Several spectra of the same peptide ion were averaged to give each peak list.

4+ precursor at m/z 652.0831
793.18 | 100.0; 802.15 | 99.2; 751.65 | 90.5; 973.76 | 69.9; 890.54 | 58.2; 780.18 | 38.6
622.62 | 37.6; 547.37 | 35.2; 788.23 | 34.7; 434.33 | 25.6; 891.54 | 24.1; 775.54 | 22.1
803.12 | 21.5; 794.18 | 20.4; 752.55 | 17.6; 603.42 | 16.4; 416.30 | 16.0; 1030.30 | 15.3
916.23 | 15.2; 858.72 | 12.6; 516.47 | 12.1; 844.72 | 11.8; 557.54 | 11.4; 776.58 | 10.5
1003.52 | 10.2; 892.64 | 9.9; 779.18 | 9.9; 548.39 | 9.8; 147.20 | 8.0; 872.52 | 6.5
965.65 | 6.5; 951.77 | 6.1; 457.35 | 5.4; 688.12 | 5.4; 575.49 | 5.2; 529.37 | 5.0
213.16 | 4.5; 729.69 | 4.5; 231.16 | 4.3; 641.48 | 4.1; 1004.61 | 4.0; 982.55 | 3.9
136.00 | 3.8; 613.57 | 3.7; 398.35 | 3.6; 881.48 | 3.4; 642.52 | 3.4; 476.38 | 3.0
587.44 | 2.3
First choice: RVFTVTGNRPDEETIDDLIETGK
Estimated probability: 99%
Modifications: none | Chemical formula: C111H181N31O41 | Theoretical neutral mass: 2604.3031 Da | Order not shown by the fragments: R1-V5, G7-R9, P10-D11, E20-G22
Marked peaks: 793.18 [b14-H2O²⁺]; 802.15 [b14²⁺]; 751.65 [b13²⁺]; 973.76 [b17²⁺]; 890.54 [y8]; 622.62 [b11²⁺]; 547.37 [y5]; 788.23 [y14²⁺]; 434.33 [y4]; 891.54 [y8+i]; 775.54 [y7]; 603.42 [b5]; 416.30 [y4-H2O]; 1030.30 [b18²⁺]; 916.23 [b16²⁺]; 858.72 [b15²⁺]; 516.47 [b9²⁺]; 776.58 [y7+i]; 1003.52 [y9]; 779.18 [y14-H2O²⁺]; 548.39 [y5+i]; 147.20 [y1]; 872.52 [y8-H2O]; 951.77 [y17²⁺]; 575.49 [a5]; 529.37 [y5-H2O]; 1004.61 [y9+i]; 613.57 [b11-H2O²⁺]; 476.38 [a4]

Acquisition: Sample organism: Zea mays. Method used for fragmentation: HCD. Expect fragment mass errors of up to 0.5 m/z.